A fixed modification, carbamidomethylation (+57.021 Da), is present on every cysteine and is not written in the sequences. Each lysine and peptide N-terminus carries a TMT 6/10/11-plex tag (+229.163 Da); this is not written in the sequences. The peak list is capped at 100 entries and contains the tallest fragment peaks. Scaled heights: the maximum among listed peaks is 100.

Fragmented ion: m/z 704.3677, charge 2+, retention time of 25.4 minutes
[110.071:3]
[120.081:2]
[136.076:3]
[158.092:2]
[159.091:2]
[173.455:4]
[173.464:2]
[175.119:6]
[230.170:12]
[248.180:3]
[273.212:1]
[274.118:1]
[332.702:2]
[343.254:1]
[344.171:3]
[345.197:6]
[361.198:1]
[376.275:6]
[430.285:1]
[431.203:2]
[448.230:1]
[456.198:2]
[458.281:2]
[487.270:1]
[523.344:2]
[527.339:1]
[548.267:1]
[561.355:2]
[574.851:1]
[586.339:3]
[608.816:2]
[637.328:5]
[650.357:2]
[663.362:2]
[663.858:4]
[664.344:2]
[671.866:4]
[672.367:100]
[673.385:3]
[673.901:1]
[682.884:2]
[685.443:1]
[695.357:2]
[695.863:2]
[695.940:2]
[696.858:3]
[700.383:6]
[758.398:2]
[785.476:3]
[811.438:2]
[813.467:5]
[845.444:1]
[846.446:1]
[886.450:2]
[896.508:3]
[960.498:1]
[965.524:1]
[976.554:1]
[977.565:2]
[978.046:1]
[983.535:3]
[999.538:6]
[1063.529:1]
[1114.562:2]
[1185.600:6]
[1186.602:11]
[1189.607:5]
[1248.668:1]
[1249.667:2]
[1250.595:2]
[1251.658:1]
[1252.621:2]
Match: DLQNLM[Oxidation]SWR (confidence 0.99)
Chemical formula: C58[13C]4H99N16[15N]O18S; Calculated monoisotopic mass: 1406.7179 Da; Precursor mass error: +2.1 ppm; Taxon: Homo sapiens; Residues the ladder does not order: none
Peaks accounted for:
175.119  y1
361.198  y2
448.230  y3
1063.529  y8
345.197  b1
458.281  b2
586.339  b3
700.383  b4
813.467  b5
960.498  b6
158.092  y1-17
344.171  y2-17
431.203  y3-17
758.398  y6-64
886.450  y7-64
999.538  y8-64
896.508  b6-64
983.535  b7-64
430.285  a2
785.476  a5
672.367  prec-64^2
695.357  prec-18^2
159.091  imm(W)
230.170  cleaved tag
695.863  prec-18^2+i

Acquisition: The sample analysed here came from Homo sapiens. Experimental condition: material: sperm from semen; clinical group: normal. Proteolysis was carried out with trypsin. Acquired on Orbitrap Fusion with HCD.